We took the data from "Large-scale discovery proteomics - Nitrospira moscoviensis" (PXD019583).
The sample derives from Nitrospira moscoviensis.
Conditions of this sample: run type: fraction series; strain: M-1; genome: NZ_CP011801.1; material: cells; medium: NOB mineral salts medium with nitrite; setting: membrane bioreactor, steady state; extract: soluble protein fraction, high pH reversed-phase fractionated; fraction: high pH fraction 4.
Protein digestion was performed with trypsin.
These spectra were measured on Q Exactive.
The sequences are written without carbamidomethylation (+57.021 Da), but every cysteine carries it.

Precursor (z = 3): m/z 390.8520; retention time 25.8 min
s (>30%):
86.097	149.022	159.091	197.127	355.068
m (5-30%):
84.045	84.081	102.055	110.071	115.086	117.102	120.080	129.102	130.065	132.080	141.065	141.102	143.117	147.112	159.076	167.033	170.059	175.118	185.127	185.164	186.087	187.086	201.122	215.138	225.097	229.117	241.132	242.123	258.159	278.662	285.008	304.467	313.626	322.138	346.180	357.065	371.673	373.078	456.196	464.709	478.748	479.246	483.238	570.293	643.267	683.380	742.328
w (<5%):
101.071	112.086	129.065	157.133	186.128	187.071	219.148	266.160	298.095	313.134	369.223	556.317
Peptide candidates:
- ELWVCHGNR	firm
Mods: only the fixed ones
Chemical formula: C50H75N17O14S
Bonds covered: 6 of 8
Protein: 50S ribosomal protein L21 (NITMOv2_1282, A0A0K2G9U1)
Location: 97-105
Taxon: Nitrospira moscoviensis
Order taken from the database: E1-L2, G7-N8
Peak identities:
  86.097 L/I immonium
  159.091 W immonium
  483.238 y(4)
  346.180 y(3)
  215.138 a(2)
  322.138 y(5)²⁺
  242.123 y(4)²⁺
  643.267 y(5)
  110.071 H immonium
  175.118 y(1)
  84.045 E-H2O immonium
  371.673 y(6)²⁺
  313.626 y(5)-NH3²⁺
  456.196 y(7)-NH3²⁺
  742.328 y(6)
  102.055 a(1)
  464.709 y(7)²⁺
  112.086 R-NH3 immonium